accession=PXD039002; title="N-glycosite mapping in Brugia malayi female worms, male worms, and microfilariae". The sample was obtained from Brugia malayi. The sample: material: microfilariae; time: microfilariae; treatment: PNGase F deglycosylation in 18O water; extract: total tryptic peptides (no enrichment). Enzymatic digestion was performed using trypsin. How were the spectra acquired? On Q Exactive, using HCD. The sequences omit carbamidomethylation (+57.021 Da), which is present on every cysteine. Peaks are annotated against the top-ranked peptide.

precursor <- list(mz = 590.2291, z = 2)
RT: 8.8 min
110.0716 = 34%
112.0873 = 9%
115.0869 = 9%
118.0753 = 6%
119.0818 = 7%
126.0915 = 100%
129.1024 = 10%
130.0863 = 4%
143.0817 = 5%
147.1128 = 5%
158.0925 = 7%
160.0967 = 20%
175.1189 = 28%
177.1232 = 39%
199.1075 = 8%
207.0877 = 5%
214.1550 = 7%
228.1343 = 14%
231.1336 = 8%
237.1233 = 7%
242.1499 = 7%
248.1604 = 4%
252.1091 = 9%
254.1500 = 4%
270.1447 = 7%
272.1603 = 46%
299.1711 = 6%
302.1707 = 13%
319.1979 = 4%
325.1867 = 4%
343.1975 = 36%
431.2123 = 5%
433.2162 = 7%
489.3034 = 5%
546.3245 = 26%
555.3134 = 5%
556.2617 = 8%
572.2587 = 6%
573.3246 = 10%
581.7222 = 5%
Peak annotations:
y1 147.11
b2 252.11
y1-H2O 129.10
y1-NH3 130.09
p-NH3++ 581.72
immonium H 110.07
Interpretation: HNTCGESCSK
Confidence in the match: 60%
Observed mass: 1178.444 Da